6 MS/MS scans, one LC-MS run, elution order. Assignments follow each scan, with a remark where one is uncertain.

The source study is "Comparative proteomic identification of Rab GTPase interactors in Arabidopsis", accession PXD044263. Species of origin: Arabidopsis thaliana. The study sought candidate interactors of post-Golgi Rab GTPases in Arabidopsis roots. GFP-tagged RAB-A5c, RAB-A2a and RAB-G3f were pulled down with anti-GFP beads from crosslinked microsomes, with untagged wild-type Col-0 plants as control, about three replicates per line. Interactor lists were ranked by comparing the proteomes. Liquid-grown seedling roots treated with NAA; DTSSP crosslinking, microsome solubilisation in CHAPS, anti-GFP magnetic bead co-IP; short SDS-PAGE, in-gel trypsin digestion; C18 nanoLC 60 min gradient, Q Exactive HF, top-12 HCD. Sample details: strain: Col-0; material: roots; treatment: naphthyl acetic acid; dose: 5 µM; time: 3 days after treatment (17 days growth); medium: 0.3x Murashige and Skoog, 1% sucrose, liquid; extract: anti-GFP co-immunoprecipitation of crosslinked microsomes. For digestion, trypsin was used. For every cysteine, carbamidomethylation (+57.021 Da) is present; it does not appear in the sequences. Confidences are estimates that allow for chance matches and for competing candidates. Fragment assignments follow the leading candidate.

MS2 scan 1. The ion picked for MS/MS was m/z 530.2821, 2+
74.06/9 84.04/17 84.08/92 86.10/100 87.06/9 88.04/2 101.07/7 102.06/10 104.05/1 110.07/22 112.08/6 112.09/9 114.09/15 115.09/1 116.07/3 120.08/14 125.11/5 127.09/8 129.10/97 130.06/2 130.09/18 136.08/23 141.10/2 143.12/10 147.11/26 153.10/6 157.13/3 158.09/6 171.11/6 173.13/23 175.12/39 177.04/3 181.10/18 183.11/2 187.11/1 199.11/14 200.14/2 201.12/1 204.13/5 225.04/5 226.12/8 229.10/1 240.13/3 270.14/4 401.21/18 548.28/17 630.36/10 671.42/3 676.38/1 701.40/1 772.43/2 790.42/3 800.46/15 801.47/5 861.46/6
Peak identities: none
ID: no peptide assigned

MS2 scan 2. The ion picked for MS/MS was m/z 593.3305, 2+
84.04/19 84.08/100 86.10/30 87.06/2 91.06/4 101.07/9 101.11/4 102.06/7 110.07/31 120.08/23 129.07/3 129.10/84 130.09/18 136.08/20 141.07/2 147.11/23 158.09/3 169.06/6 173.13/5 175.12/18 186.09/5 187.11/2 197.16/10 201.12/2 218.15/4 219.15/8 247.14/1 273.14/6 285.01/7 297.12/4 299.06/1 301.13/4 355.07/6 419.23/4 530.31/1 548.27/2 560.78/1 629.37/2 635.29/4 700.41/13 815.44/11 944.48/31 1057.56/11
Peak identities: 175.12 y1 +R; 629.37 y6; 700.41 y7 +A; 815.44 y8 +D; 944.48 y9 +E; 1057.56 y10 +I; 158.09 y1-NH3; 101.11 a1; 84.04 immonium E-H2O; 84.08 immonium K-NH3; 86.10 immonium L/I; 87.06 immonium N; 102.06 immonium E
ID: KIEDAVNAAVR
Estimated probability: 98%
Mods: none | Formula: C50H88N16O17 | Explained intensity: 46%

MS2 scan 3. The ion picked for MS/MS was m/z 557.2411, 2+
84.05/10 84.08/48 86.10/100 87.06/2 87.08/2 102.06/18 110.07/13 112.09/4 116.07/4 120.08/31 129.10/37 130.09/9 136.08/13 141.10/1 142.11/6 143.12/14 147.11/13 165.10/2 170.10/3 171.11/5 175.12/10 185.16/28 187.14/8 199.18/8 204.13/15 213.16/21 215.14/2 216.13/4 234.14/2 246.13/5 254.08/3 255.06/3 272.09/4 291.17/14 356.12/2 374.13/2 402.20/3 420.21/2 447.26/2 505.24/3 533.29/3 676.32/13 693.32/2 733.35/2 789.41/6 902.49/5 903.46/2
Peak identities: none
ID: unassigned

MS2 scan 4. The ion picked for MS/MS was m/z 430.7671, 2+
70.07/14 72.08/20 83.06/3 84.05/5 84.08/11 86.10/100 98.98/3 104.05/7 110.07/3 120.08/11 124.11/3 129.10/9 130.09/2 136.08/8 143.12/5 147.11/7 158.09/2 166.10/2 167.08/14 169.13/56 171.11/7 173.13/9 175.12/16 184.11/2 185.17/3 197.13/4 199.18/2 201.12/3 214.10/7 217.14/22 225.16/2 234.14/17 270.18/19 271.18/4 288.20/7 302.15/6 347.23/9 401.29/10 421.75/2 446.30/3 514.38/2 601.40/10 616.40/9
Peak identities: 147.11 y1 +K; 234.14 y2 +S; 347.23 y3 +I; 446.30 y4 +V; 616.40 y6 +GI; 302.15 b3 +LMG; 129.10 y1-H2O; 130.09 y1-NH3; 217.14 a2; 143.12 GI-CO internal; 171.11 GI internal; 173.13 IS-CO internal; 201.12 IS internal; 270.18 GIV internal; 72.08 immonium V; 84.08 immonium K-NH3; 86.10 immonium L/I; 104.05 immonium M
ID: LMGIVISK
Estimated probability: 90%
Mods: none | Formula: C39H73N9O10S | Explained intensity: 58%

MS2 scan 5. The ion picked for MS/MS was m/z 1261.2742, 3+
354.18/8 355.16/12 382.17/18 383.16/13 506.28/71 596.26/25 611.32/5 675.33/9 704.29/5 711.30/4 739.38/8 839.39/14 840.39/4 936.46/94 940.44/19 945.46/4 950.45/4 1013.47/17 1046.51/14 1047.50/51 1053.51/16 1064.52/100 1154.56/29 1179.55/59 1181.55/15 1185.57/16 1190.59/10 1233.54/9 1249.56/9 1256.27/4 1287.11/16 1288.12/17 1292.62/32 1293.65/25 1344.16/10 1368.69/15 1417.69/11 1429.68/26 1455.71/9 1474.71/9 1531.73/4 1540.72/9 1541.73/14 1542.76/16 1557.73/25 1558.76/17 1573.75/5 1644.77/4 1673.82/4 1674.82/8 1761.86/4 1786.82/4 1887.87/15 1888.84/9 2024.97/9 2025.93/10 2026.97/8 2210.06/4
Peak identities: 506.28 y4; 839.39 y7 +AFD; 936.46 y8 +P; 1064.52 y9 +Q; 1179.55 y10 +D; 1292.62 y11 +L; 1429.68 y12 +H; 1557.73 y13 +Q; 1786.82 y15 +ND; 1887.87 y16 +T; 1154.56 y20++; 1287.11 y23++ +GHA; 1474.71 b14; 1573.75 b15 +V; 1644.77 b16 +A; 1046.51 y9-H2O; 1047.50 y9-NH3; 1540.72 y13-NH3; 1181.55 y21-NH3++; 704.29 b7-NH3; 1249.56 b12-NH3; 1293.65 b24-NH3++; 1541.73 y13-NH3 isotope
ID: YGLDGNTIDFIGHAVALHTNDQHLDQPAFDTVMR
Estimated probability: 90%
Mods: none | Formula: C166H249N47O53S | Explained intensity: 64% | Organism: Arabidopsis thaliana

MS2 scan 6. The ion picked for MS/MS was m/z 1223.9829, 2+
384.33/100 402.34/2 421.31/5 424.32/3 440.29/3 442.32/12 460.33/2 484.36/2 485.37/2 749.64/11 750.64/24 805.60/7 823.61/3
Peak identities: none
ID: no peptide assigned